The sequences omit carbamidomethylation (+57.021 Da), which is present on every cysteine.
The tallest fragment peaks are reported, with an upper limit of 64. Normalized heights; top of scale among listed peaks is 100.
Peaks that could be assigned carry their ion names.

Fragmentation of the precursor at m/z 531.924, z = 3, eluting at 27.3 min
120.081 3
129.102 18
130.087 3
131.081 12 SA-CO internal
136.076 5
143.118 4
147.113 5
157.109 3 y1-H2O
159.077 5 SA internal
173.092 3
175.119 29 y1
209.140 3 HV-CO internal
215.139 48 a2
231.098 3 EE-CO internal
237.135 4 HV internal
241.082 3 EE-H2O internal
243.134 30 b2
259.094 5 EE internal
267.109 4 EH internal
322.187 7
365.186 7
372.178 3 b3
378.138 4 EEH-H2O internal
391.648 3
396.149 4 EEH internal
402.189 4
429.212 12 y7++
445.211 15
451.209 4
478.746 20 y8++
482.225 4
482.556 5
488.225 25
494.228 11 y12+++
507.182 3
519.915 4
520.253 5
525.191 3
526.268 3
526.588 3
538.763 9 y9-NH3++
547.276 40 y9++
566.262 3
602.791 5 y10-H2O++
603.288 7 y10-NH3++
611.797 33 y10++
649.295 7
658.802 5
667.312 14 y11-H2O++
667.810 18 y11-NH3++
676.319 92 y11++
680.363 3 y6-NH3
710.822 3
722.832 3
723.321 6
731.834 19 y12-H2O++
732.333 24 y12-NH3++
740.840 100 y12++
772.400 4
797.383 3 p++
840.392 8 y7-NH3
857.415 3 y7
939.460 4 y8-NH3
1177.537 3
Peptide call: IEEEHVCSAAHRR (99%)
Elemental formula: C64H104N24O22S
Calculated mass: 1592.7478 Da
Cleavages seen: 7 of 12
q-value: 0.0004
From protein: Complement C3 (LOC127354389, A0A8C4HN87)
Location: 851-863
Taxon: Dicentrarchus labrax
Measured neutral mass: 1592.750 Da
Termini: one end was not made by the enzyme
Residues the ladder does not order: C7-R12

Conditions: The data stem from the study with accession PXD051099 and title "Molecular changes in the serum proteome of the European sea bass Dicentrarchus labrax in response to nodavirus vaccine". Sample species: Dicentrarchus labrax. Sample conditions: material: blood serum. The peptides come from proteins digested with trypsin. MS used: Orbitrap Exploris 480.